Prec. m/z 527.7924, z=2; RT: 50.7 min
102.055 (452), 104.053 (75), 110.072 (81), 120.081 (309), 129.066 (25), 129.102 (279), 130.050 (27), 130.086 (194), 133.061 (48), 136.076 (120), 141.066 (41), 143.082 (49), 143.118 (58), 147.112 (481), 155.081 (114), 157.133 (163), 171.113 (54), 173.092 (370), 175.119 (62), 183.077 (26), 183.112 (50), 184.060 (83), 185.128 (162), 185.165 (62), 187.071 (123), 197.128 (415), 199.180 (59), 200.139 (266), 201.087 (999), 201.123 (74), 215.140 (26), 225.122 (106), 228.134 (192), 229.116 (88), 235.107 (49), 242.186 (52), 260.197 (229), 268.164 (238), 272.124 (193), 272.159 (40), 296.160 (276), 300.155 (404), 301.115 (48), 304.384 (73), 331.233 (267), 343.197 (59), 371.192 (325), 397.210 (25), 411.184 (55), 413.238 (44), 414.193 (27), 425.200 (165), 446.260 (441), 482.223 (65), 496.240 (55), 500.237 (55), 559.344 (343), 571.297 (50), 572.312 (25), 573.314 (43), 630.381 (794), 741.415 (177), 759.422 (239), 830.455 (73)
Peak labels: 102.055 = imm. E, 129.102 = y1-H2O, 130.086 = y1-NH3, 147.112 = y1, 157.133 = internal-LA-CO, 173.092 = internal-AE-CO, 183.077 = internal-AE-H2O, 185.128 = internal-LA, 187.071 = internal-DA, 197.128 = a2, 201.087 = internal-AE, 201.123 = internal-ID-CO, 225.122 = b2, 229.116 = internal-ID, 242.186 = y2-H2O, 260.197 = y2, 268.164 = a3, 272.124 = internal-AEA, 296.160 = b3, 300.155 = internal-AID, 331.233 = y3, 371.192 = internal-AIDA, 397.210 = a4, 413.238 = internal-IDAL, 425.200 = b4, 446.260 = y4, 496.240 = b5, 559.344 = y5, 630.381 = y6, 741.415 = y7-H2O, 759.422 = y7, 830.455 = y8
Interpretation: (-17.03)-QLAEAIDALK
Probability: 0.99
Modifications: cyclisation to pyroglutamate on the N-terminus
Molecular formula: C47H79N11O16
Matched intensity: 78%
Bond coverage: 8 of 9
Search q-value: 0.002
Protein match: Uncharacterized protein (PCOR1329_LOCUS2602, A0ABN9PK03)
Position in protein: 91-100
Stretches of unproven order: Q1-L2

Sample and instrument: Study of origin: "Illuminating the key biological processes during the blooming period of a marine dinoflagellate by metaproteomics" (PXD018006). The specimen is from Prorocentrum donghaiense. The sample: material: cells (field phytoplankton); setting: coastal sea, dinoflagellate bloom area; extract: tryptic peptides, high-pH reversed-phase fraction. The proteins underwent trypsin digestion. Acquisition details: instrument Q Exactive HF, fragmentation HCD.